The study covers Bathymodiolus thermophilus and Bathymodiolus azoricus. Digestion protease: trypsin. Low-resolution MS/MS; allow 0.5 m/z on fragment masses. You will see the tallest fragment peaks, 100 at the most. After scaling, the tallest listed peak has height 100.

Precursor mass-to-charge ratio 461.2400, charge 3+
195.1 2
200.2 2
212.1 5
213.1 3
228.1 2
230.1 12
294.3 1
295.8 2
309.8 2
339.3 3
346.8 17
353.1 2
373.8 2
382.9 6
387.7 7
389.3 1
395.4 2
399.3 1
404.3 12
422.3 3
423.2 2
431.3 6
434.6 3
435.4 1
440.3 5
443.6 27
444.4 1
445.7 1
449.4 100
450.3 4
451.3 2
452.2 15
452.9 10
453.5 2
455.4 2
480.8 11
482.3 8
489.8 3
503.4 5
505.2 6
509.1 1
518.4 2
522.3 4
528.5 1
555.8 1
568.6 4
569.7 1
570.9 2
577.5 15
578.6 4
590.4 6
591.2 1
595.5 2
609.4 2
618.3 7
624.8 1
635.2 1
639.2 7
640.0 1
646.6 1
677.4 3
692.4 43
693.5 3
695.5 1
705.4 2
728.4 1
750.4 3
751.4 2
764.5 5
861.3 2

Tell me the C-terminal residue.
Residue: lysine (K).

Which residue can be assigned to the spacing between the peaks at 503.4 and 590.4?
Difference 87.0, in line with serine (S) (residue mass 87.0).

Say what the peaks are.
404.3 is y4+ | 503.4 is y5+ +V | 590.4 is y6+ +S | 677.4 is y7+ +S | 339.3 is y7++ | 764.5 is y8+ +S | 382.9 is y8++ | 505.2 is b4+ | 309.8 is b5++ +L | 705.4 is b6+ +S | 440.3 is b8++ +SS | 489.8 is b9++ +V | 518.4 is b10++ +G | 480.8 is b9-H2O++ | 591.2 is y6+ iso1

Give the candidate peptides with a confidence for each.
* HGFYLSSSVGSLK (near certain, 99%)

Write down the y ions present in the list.
y4, y5, y6, y7 and y8.

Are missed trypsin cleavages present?
There are none.